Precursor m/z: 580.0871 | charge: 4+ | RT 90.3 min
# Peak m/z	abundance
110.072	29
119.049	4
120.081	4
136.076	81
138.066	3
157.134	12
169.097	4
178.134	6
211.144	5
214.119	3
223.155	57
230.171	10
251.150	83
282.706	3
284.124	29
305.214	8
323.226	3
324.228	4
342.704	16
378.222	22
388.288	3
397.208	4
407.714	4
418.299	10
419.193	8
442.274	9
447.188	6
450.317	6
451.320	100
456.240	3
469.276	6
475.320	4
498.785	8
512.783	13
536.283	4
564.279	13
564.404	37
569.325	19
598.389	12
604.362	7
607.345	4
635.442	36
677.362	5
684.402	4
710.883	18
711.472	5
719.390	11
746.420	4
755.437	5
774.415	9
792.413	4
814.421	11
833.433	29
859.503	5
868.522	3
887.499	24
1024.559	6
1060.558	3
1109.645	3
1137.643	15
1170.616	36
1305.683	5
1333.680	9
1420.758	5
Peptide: HLPTLDHPIIPADYVAIK(tmtpro)
Est. probability: 0.98
Chemical formula: C103[13C]7H174N24[15N]2O28
Monoisotopic mass: 2316.3166 Da
Bond coverage: 11 of 17
Protein match: Carbamoyl-phosphate synthase [ammonia], mitochondrial (CPS1, P31327)
Residues: 1292-1309
Neutral mass: 2316.319 Da
Interpreted peaks:
110.072,H immonium
136.076,Y immonium
169.097,int(PA)
211.144,int(LP)
223.155,a2
251.150,b2
282.706,y2²⁺
284.124,int(PAD)
305.214,tag ion
324.228,int(PII)
397.208,int(IPAD)
407.714,b7²⁺
447.188,int(PADY)
451.320,y1
456.240,b8²⁺
512.783,b9²⁺
564.279,int(PTLDH)
564.404,y2
569.325,b10²⁺
607.345,int(PIIPAD)
635.442,y3
677.362,b6
710.883,b13²⁺
792.413,b14²⁺
814.421,b7
1024.559,b9
1109.645,a10
1137.643,b10
1420.758,b13

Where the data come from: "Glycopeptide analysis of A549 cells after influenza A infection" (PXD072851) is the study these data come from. Host proteins cross-linked to influenza A haemagglutinin were knocked down by siRNA in A549 cells, and the effect on the host proteome and on haemagglutinin glycosylation after infection was measured. Full proteome and glycopeptide-enriched samples were TMT-labelled, pooled and pre-fractionated before LC-MS/MS; these runs are full-proteome fractions of one TMT set. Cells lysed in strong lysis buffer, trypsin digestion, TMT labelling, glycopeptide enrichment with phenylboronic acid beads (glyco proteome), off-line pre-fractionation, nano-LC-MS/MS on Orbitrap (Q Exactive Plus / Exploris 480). enzyme=trypsin. Dissociation method: HCD.